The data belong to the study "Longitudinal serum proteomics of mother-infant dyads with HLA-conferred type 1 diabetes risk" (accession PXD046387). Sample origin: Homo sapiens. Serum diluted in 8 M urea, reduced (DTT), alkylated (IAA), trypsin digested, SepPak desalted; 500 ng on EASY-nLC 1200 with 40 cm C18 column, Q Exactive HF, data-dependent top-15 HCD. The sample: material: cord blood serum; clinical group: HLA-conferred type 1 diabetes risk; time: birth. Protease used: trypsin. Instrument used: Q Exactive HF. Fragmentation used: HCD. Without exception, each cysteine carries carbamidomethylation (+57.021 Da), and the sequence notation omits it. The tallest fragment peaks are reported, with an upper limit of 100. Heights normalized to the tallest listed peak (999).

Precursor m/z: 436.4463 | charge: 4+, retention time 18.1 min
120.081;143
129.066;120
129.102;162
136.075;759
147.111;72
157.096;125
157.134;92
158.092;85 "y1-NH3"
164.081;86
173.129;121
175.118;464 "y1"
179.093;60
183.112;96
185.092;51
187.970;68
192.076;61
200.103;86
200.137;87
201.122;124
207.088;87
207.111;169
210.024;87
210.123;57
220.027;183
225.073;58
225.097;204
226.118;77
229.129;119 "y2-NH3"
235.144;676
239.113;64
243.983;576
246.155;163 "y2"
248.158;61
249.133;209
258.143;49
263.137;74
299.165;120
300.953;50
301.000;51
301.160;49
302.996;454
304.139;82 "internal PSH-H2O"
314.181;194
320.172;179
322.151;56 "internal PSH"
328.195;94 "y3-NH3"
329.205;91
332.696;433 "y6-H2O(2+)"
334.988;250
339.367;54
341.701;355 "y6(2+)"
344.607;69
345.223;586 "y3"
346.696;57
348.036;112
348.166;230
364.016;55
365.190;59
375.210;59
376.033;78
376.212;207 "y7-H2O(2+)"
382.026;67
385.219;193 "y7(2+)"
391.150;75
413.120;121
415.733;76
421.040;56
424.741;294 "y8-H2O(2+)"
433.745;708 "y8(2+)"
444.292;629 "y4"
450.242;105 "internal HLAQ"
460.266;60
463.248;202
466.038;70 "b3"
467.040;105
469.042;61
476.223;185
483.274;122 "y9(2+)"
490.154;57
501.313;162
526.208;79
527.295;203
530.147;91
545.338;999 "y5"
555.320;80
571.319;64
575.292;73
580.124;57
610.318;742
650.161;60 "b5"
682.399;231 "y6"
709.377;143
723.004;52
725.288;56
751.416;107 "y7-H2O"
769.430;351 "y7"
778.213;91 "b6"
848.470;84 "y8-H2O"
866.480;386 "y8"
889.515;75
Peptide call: DCHLAQVPSHTVVAR, carrying an iron(III) ion in place of three protons (+52.911 Da) at an undetermined site (good)
Protein match: Serotransferrin (TF, P02787); Protein positions: 259-273; Organism: Homo sapiens; Observed mass: 1741.756 Da